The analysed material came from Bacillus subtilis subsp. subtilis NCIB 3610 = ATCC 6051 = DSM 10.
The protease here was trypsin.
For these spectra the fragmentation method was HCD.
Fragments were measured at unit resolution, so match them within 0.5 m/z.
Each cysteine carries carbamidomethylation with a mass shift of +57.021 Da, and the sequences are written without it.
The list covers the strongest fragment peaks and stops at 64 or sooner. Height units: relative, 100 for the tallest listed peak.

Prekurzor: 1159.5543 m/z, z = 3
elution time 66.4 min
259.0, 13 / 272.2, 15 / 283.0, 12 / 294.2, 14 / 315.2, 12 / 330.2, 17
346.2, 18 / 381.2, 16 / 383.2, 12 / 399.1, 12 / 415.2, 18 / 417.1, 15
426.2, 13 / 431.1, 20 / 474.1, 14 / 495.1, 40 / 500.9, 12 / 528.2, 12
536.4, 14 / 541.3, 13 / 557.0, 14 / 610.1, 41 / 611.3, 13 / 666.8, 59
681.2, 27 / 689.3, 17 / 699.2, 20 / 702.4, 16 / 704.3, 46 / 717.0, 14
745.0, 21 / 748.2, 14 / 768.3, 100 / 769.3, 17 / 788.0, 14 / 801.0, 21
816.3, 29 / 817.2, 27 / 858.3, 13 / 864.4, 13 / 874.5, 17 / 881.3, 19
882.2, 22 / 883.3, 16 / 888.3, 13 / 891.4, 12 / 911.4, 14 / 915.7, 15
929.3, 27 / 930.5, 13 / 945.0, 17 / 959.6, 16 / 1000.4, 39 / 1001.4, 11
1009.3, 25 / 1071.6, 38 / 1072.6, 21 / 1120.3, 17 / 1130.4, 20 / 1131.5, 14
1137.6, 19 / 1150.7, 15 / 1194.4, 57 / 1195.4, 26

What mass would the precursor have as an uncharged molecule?
The neutral mass is 3475.641 Da, from (m/z − 1.00728) × 3.

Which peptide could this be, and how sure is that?
VGSAEETAALAAFLASEEASYITGQQISADGGSM(+15.99)K, very strong

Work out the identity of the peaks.
y2 294.2, b4 315.2, y5 495.1, y6 610.1, y6 isotope 611.3, y7 681.2, y8 768.3, y8 isotope 769.3, b9 816.3, b18++ 874.5, y9 881.3, b10 929.3, b11 1000.4, b11 isotope 1001.4, y10 1009.3, b12 1071.6, b12 isotope 1072.6, y12 1194.4, y12 isotope 1195.4

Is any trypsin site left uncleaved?
Count: 0.

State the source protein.
NADPH-dependent reductase BacG (bacG, P39644), residues 223 to 257.

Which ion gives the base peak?
Ion: y8. m/z: 768.3. Corresponds to the last 8 residues (SADGGSMK), charge 1+.